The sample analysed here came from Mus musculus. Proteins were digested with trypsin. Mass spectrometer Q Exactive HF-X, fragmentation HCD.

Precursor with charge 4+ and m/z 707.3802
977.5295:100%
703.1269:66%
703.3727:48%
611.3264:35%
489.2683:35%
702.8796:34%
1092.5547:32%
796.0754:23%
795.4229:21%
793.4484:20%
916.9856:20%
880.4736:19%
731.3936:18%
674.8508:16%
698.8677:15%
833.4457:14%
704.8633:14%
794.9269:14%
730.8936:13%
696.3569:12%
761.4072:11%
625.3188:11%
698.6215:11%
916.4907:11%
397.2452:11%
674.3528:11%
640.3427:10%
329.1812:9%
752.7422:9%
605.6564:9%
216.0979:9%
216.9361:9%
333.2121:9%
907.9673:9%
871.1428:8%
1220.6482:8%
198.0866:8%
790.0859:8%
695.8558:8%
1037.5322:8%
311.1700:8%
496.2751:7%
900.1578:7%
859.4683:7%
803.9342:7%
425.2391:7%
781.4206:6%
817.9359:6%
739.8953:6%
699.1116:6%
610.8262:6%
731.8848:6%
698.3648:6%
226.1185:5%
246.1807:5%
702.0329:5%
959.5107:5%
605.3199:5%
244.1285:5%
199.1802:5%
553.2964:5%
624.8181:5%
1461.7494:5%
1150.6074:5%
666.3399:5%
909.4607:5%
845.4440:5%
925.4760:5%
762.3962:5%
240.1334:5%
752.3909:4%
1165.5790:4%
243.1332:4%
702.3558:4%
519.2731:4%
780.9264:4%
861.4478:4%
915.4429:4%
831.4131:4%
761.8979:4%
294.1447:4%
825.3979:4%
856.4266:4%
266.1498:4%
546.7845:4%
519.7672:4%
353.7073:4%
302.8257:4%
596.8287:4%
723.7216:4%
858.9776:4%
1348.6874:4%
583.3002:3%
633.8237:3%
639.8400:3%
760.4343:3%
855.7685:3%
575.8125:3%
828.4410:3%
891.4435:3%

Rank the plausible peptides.
QSLIESSHRVEVLQKDPSSPLYSVK
Chance of being right: 0.99

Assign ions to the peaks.
b2-H2O at 198.09; b2 at 216.10; y4-NH3²⁺ at 240.13; internal-IE at 243.13; internal-KD at 244.13; y2 at 246.18; b3-H2O at 311.17; b3 at 329.18; y3 at 333.21; y6²⁺ at 353.71; b4-NH3 at 425.24; y9²⁺ at 489.27; y4 at 496.28; b9²⁺ at 519.77; y10²⁺ at 546.78; b5-H2O at 553.30; y11²⁺ at 610.83; b11-H2O²⁺ at 624.82; b11-NH3²⁺ at 625.32; b11²⁺ at 633.82; b6-H2O at 640.34; y12-NH3²⁺ at 666.34; b12-H2O²⁺ at 674.35; y12²⁺ at 674.85; prec-H2O⁴⁺ at 702.88; prec-NH3⁴⁺ at 703.13; prec-NH3⁴⁺ iso1 at 703.37; y19³⁺ at 723.72; b13-H2O²⁺ at 730.89; y13²⁺ at 731.39; b13²⁺ at 739.90; y20³⁺ at 752.74; y14²⁺ at 780.93; y7 at 793.45; b14-H2O²⁺ at 794.93; b14-NH3²⁺ at 795.42; b14²⁺ at 803.93; y22³⁺ at 833.45; y15²⁺ at 845.44; b15-H2O²⁺ at 858.98; b15-NH3²⁺ at 859.47; y23³⁺ at 871.14; y8 at 880.47; y24³⁺ at 900.16; b16-H2O²⁺ at 916.49; b16-NH3²⁺ at 916.99; b16²⁺ at 925.48; y9-H2O at 959.51; y9 at 977.53; y10 at 1092.55; y11 at 1220.65; y12 at 1348.69; b13-NH3 at 1461.75